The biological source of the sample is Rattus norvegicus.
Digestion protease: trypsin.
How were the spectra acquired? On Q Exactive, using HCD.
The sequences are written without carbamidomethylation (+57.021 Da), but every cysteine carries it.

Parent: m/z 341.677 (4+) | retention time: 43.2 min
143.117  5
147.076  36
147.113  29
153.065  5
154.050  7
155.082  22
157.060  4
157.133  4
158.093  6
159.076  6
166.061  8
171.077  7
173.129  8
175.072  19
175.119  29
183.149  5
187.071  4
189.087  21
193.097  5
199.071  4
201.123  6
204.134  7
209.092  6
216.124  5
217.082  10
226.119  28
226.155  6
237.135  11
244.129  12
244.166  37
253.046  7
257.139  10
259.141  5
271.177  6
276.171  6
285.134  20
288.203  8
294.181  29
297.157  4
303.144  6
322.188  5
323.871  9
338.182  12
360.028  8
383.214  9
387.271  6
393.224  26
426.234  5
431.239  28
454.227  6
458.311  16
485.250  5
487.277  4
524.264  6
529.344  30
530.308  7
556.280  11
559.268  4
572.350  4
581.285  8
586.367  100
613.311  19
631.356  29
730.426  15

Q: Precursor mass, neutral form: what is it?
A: The expression (m/z − 1.00728) × 4 evaluates to 1362.679 Da.

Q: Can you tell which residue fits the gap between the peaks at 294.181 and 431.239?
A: Observed difference: 137.058. Matching residue: histidine (H). Residue mass: 137.059.

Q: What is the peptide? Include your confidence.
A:
1. SSSEDKVTVHFK	99%

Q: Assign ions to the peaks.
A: 147.076 [a2] | 147.113 [y1] | 157.060 [b2-H2O] | 175.072 [b2] | 216.124 [y3++] | 276.171 [y2-H2O] | 294.181 [y2] | 338.182 [internal TVH] | 431.239 [y3] | 485.250 [internal TVHF] | 487.277 [y8++] | 530.308 [y4] | 631.356 [y5] | 730.426 [y6]

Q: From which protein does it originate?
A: Adrenodoxin, mitochondrial (Fdx1, P24483), residues 65 to 76.

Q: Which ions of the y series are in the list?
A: y1, y2, y3, y4, y5, y6 and y8.

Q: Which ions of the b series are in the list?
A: b2.